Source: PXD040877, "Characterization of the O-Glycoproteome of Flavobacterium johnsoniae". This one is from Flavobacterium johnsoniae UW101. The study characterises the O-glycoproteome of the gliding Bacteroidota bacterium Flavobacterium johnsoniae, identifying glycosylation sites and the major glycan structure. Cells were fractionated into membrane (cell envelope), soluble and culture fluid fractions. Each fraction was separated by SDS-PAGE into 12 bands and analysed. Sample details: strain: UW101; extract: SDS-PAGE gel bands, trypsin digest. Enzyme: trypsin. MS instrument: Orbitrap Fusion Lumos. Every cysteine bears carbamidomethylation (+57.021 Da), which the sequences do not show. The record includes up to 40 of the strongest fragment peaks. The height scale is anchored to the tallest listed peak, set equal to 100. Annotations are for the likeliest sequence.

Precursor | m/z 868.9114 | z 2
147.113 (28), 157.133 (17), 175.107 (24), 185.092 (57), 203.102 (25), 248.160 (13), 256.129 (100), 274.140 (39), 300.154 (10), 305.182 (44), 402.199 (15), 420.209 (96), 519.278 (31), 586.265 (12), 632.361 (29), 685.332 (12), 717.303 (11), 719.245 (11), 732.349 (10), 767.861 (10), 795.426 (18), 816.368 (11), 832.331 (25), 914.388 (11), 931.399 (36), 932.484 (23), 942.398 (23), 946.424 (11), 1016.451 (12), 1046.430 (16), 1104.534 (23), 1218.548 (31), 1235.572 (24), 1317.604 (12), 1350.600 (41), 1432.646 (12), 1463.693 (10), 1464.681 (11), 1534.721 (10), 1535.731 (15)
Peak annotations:
147.11: y1
175.11: a2
185.09: b2-H2O
203.10: b2
248.16: y2
256.13: b3-H2O
274.14: b3
300.15: internal-AID
305.18: y3
402.20: y4-H2O
420.21: y4
519.28: y5
632.36: y6
732.35: y13(2+)
767.86: y14(2+)
795.43: y7
932.48: y8
942.40: b9
1104.53: y10
1218.55: b11
1235.57: y11
1317.60: b12
1350.60: y12
1432.65: b13
1463.69: y13
1534.72: y14
1535.73: y14 13C
Suggested sequence: TTAIDMGDHYLVN[Deamidated]GTK (99%)
Modified residues: deamidation on N13; Elemental formula: C74H117N19O27S; Monoisotopic mass: 1735.8087 Da; Error: -0.3 ppm; Share of listed intensity explained: 80%; Bond coverage: 13 of 15; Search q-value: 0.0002; Protein's organism: Flavobacterium johnsoniae; Observed mass: 1735.808 Da